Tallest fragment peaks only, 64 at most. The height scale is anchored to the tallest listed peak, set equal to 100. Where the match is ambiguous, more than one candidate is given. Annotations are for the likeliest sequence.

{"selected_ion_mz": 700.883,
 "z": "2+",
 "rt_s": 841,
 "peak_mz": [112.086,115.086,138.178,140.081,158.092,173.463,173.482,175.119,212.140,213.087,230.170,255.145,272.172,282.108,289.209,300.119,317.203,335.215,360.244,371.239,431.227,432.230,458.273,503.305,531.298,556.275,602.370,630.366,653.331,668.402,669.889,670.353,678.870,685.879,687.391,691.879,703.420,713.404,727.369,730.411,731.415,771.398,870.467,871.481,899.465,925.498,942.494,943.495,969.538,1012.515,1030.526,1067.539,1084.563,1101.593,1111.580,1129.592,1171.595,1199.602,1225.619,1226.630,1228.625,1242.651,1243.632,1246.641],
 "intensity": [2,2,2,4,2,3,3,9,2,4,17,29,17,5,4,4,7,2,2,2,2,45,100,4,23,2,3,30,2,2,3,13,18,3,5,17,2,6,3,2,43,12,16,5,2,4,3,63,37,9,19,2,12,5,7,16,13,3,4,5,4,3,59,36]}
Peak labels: 175.119 is y1; 272.172 is y2; 371.239 is y3; 458.273 is y4; 670.353 is y6; 771.398 is y7; 870.467 is y8; 969.538 is y9; 1084.563 is y10; 317.203 is b1; 432.230 is b2; 531.298 is b3; 630.366 is b4; 731.415 is b5; 943.495 is b7; 1030.526 is b8; 1129.592 is b9; 158.092 is y1-NH3; 255.145 is y2-NH3; 556.275 is y5-NH3; 653.331 is y6-NH3; 1067.539 is y10-NH3; 713.404 is b5-H2O; 1012.515 is b8-H2O; 1111.580 is b9-H2O; 289.209 is a1; 503.305 is a3; 602.370 is a4; 703.420 is a5; 1101.593 is a9; 691.879 is precursor-H2O++; 213.087 is int. PD; 282.108 is int. PDS-H2O; 300.119 is int. PDS; 112.086 is immonium R-NH3; 230.170 is intact tag
Candidate peptides:
1. (tmt)-SDVVTPDSVPR, probability 99%
Mods: a TMT 6/10/11-plex tag on the N-terminus; Chemical formula: C57[13C]4H102N15[15N]O21; Monoisotopic mass: 1399.7510 Da; Intensity explained: 75%; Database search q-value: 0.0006; From protein: Uncharacterized protein (CHLRE_14g614350v5, A8JAP8); Measured neutral mass: 1399.751 Da

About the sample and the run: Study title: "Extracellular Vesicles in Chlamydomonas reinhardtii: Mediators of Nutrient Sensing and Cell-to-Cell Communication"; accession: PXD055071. The sample was obtained from Chlamydomonas reinhardtii. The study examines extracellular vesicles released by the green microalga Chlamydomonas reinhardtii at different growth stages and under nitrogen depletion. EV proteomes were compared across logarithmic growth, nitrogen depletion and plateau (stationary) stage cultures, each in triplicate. Recorded for this sample: material: extracellular vesicles from culture medium. The enzyme used for digestion was trypsin. How were the spectra acquired? On Orbitrap Fusion, using HCD.